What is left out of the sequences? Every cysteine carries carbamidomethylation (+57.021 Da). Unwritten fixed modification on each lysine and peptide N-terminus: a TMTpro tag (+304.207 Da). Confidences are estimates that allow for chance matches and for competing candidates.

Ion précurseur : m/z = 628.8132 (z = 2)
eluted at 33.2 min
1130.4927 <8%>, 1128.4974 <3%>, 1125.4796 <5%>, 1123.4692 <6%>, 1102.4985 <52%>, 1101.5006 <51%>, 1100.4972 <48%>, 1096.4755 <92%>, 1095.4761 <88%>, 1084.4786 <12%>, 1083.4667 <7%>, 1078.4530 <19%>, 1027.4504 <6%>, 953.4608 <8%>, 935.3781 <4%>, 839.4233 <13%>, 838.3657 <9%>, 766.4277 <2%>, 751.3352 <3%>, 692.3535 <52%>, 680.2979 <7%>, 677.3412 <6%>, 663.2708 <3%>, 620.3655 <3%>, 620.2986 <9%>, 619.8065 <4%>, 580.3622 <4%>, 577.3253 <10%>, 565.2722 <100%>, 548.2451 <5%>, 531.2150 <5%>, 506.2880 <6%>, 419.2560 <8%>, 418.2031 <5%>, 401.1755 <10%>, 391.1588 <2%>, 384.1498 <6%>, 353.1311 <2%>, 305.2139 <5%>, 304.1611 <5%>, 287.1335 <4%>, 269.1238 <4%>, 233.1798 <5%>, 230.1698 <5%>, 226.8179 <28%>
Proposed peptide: NSADFNER - 99%
Theoretical neutral mass: 1255.6118 Da
Mass error: +0.1 ppm
Share of listed intensity explained: 37%
Bond coverage: 6 of 7
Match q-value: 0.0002
Source protein: Putative aminopeptidase (Bd0755, Q6MPT6)
Protein positions: 188-195
Species: Bdellovibrio bacteriovorus
Neutral mass: 1255.612 Da
Residues the ladder does not order: E7-R8
Ion assignments:
mz,ion
304.1611,y2
418.2031,y3
565.2722,y4
680.2979,y5
751.3352,y6
838.3657,y7
419.2560,b1
506.2880,b2
577.3253,b3
692.3535,b4
839.4233,b5
953.4608,b6
287.1335,y2-NH3
401.1755,y3-NH3
548.2451,y4-NH3
663.2708,y5-NH3
619.8065,precursor-H2O^2+
620.2986,precursor-NH3^2+
391.1588,internal FNE
305.2139,whole tag

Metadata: The sample material stems from Bdellovibrio bacteriovorus HD100. The sample was digested using trypsin. Measurements were performed with Orbitrap Fusion Lumos as the instrument.